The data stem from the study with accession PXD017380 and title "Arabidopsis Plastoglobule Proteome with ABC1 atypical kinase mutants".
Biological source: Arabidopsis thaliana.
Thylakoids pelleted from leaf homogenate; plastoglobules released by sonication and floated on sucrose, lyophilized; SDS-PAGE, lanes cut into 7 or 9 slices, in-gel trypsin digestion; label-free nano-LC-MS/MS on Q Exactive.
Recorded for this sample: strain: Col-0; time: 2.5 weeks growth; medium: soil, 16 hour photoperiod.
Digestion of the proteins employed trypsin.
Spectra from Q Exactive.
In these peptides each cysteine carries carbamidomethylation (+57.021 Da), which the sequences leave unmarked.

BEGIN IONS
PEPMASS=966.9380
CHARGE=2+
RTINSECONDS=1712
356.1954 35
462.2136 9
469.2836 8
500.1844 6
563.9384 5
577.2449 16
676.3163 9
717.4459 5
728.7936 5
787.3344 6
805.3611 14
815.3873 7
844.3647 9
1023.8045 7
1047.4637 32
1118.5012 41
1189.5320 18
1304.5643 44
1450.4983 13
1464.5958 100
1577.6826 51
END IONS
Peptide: VQQLCDAANQEVDEADK
Certainty: confident
Explained intensity: 89%; Backbone bonds with an ion: 10 of 16; Order taken from the database: V1-Q3, N9-Q10, E14-K17
Identified fragments: 356.1954 b3 | 462.2136 y4 | 469.2836 b4 | 577.2449 y5 | 676.3163 y6 | 805.3611 y7 | 815.3873 b7 | 844.3647 y15-H2O++ | 1047.4637 y9 | 1118.5012 y10 | 1189.5320 y11 | 1304.5643 y12 | 1464.5958 y13 | 1577.6826 y14